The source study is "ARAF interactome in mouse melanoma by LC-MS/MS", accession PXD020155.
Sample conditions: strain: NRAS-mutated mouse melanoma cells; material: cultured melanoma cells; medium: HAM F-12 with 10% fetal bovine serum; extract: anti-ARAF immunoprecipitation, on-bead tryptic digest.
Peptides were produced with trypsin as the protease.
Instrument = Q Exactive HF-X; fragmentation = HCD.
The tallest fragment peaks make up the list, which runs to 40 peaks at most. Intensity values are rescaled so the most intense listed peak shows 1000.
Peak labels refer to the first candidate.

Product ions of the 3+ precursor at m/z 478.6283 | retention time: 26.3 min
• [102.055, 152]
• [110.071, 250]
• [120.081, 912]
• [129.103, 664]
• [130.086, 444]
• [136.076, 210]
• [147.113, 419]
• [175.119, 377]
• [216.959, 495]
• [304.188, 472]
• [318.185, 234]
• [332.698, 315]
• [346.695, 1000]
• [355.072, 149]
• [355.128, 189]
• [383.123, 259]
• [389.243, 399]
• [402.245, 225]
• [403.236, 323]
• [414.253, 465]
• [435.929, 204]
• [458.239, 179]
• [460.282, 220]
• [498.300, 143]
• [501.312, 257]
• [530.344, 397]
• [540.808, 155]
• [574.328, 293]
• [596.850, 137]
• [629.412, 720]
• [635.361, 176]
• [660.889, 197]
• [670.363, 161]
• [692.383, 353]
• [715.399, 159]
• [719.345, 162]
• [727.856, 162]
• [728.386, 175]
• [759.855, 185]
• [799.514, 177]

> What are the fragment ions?
mz,ion
346.695,b6++
629.412,y5
129.103,y1-H2O
130.086,y1-NH3
147.113,y1
530.344,y4
692.383,b6
403.236,b7++
110.071,Imm-H
318.185,b5++
460.282,y8-NH3++
660.889,y11++
799.514,y7
635.361,b5
498.300,b4

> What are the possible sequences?
- IIRDHGLVNLRK, almost certain, 99%

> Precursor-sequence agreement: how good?
Computed m/z 478.6282, giving +0.3 ppm error.

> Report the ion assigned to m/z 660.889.
mz=660.889; ion=y11++; description=the last 11 residues (IRDHGLVNLRK), charge 2+

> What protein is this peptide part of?
Transcriptional adapter 2-alpha (Tada2a, Q8CHV6), residues 224 to 235.

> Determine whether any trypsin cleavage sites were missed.
Yes; the enzyme missed 2, after R3 and R11.